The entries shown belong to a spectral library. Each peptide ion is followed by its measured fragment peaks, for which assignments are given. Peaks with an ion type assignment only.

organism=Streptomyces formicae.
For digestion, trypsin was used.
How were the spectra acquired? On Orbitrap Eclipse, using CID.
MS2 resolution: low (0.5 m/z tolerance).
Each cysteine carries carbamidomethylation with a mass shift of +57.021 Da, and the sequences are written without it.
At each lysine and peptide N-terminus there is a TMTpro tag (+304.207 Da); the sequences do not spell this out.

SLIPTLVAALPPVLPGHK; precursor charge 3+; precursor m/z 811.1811
[451.27, 70] [y1] [465.31, 144] [b6++] [514.88, 501] [b7++] [574.85, 890] [y8++] [585.82, 354] [b9++]
[618.45, 251] [b3] [619.39, 97] [b3 M+1] [742.50, 271] [y4] [743.46, 114] [y4 M+1] [816.55, 21] [b5]
[855.61, 49] [y5] [929.56, 59] [b6] [930.53, 28] [b6 M+1] [1028.72, 44] [b7] [1029.63, 23] [b7 M+1]
[1051.73, 80] [y7] [1052.74, 64] [y7 M+1] [1148.74, 999] [y8] [1149.72, 913] [y8 M+1] [1170.75, 61] [b9]
[1261.81, 20] [y9] [1283.80, 438] [b10]
Reliability: 99%